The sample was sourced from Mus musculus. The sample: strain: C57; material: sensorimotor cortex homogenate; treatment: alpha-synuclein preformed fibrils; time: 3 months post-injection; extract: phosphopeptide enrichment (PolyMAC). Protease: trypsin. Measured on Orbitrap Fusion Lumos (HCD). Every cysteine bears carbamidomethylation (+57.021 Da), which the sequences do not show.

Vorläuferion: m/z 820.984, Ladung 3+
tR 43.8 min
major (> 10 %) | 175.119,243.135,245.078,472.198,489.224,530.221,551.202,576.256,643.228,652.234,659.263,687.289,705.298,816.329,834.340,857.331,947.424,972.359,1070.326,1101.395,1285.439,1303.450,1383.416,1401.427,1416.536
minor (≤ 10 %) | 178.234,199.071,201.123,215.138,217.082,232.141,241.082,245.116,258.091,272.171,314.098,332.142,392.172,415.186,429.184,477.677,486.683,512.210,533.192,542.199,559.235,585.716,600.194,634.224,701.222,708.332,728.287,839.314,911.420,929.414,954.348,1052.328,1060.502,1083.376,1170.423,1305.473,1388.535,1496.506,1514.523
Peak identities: 175.119 (y1 +R), 232.141 (y2 +G), 392.172 (y3 +C), 489.224 (y4 +P), 245.116 (y4²⁺), 576.256 (y5 +S), 705.298 (y6 +E), 834.340 (y7 +E), 947.424 (y8 +L), 1060.502 (y9 +I), 415.186 (b3 +ERE), 530.221 (b4 +D), 659.263 (b5 +E), 1070.326 (b8 +S(ph)ED), 600.194 (b9²⁺ +E), 1401.427 (b11 +SD), 701.222 (b11²⁺), 1514.523 (b12 +I), 472.198 (y4-NH3), 559.235 (y5-NH3), 687.289 (y6-H2O), 816.329 (y7-H2O), 929.414 (y8-H2O), 512.210 (b4-H2O), 728.287 (b6-H3PO4), 857.331 (b7-H3PO4), 972.359 (b8-H3PO4), 1052.328 (b8-H2O), 486.683 (b8-H3PO4²⁺), 1101.395 (b9-H3PO4), 551.202 (b9-H3PO4²⁺), 1303.450 (b11-H3PO4), 1383.416 (b11-H2O), 652.234 (b11-H3PO4²⁺), 1416.536 (b12-H3PO4), 1496.506 (b12-H2O), 199.071 (int(ES-H2O)), 215.138 (int(LE-CO)), 217.082 (int(ES)), 243.135 (int(LE)), 245.078 (int(ED)), 258.091 (int(PC))
Proposed peptide: EREDES(ph)EDESDILEESPCGR
Estimated confidence: near certain
Modified residues: phosphorylation on S6
Chemical formula: C92H146N27O48PS
Bonds covered: 14 of 19
Residues whose order the peaks leave open: E1-E3, S6-D8, S10-D11